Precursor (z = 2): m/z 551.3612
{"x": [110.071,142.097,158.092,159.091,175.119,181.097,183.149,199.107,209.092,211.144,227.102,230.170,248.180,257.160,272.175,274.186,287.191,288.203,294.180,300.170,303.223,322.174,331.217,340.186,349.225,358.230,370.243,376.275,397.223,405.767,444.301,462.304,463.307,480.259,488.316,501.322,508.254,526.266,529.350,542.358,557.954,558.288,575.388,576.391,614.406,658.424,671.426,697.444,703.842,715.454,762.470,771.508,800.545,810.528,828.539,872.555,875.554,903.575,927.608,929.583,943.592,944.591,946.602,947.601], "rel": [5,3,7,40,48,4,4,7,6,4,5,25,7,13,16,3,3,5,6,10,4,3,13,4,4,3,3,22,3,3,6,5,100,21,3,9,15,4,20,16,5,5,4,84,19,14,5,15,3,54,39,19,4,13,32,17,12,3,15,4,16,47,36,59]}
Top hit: [TMT6plex]-TLGLTIVR - very high, 99%
Mods: a TMT 6/10/11-plex tag on the N-terminus; Formula: C47[13C]4H93N12[15N]O13; Matched intensity: 33%; Cleavages seen: 7 of 7; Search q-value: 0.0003; From protein: Sm protein B (CTHT_0072980, G0SHQ3); Residues: 75-82; Neutral mass: 1100.708 Da
Peak annotations:
175.119	y1 +R
274.186	y2 +V
488.316	y4 +TI
658.424	y6 +GL
771.508	y7 +L
331.217	b1 +[TMT6plex]-T
444.301	b2 +L
501.322	b3 +G
614.406	b4 +L
715.454	b5 +T
828.539	b6 +I
927.608	b7 +V
158.092	y1-NH3
257.160	y2-NH3
370.243	y3-NH3
697.444	b5-H2O
810.528	b6-H2O
303.223	a1
800.545	a6
542.358	precursor-H2O^2
230.170	intact tag

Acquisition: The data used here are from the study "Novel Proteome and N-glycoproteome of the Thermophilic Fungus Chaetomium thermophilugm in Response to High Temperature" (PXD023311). Taxon: Thermochaetoides thermophila. Conditions of this sample: strain: CGMCC 3.17990; material: mycelium; medium: CCM medium; time: 3 days growth; temperature: 30, 50 and 55 °C mixed in one TMT set; fraction: 18. The protein sample was treated with trypsin for digestion. Fragmentation: HCD; instrument: Q Exactive Plus.